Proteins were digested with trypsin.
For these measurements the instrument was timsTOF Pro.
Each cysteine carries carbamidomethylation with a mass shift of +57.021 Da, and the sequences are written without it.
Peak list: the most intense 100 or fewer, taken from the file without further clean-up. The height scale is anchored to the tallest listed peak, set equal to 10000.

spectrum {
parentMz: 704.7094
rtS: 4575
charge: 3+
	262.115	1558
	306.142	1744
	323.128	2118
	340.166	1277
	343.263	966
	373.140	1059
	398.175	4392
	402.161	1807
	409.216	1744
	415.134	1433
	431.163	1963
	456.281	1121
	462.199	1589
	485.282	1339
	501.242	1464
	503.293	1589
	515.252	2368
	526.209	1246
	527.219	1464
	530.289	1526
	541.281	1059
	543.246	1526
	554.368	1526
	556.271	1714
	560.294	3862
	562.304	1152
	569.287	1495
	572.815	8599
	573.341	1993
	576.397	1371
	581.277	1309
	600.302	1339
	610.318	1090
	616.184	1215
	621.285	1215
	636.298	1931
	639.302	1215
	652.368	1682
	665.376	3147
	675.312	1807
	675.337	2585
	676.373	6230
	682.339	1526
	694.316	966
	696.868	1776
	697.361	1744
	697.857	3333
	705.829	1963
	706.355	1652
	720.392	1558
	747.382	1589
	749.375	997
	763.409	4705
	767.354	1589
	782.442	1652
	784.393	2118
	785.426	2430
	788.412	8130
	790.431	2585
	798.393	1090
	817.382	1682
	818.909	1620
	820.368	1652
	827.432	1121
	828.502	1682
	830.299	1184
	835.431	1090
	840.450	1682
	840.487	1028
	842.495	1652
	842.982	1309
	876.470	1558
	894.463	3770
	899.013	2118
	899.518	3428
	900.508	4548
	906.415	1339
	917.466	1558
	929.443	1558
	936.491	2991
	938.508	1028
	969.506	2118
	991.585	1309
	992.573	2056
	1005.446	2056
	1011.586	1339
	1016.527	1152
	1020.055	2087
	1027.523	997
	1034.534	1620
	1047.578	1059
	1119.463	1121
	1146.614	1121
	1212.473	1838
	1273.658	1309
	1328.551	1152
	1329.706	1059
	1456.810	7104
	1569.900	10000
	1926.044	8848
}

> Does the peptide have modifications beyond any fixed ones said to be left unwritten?
No reportable modification.

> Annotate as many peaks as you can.
ion	m/z
y(4)	503.293
y(5)	560.294
y(7)	788.412
y(8)	917.466
y(9)	1016.527
y(10) 2+	572.815
y(13)	1456.810
y(14)	1569.900
y(16) 2+	899.013
y(17)	1926.044
b(5)	543.246
b(7)	784.393
y(4)-H2O	485.282
y(13)-NH3 2+	720.392
b(5)-NH3	526.209
b(6)-NH3	639.302
b(7)-NH3	767.354
int EEN	373.140
int KVEV	456.281
y(16) 2+ 13C	899.518

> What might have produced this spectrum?
GEENLLQAIKVEVEGNELK
Estimated confidence: secure
Not ruled out: n/a

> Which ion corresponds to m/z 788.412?
Ion: y(7). m/z: 788.412. Corresponds to the last 7 residues (VEGNELK), charge 1+.

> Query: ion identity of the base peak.
The m/z 1569.900 peak is y(14), meaning the last 14 residues (LQAIKVEVEGNELK), charge 1+.

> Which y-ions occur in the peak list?
y4, y5, y7, y8, y9, y10, y13, y14, y16 and y17.

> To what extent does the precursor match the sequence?
Theoretical m/z 704.7109; mass error -2.2 ppm.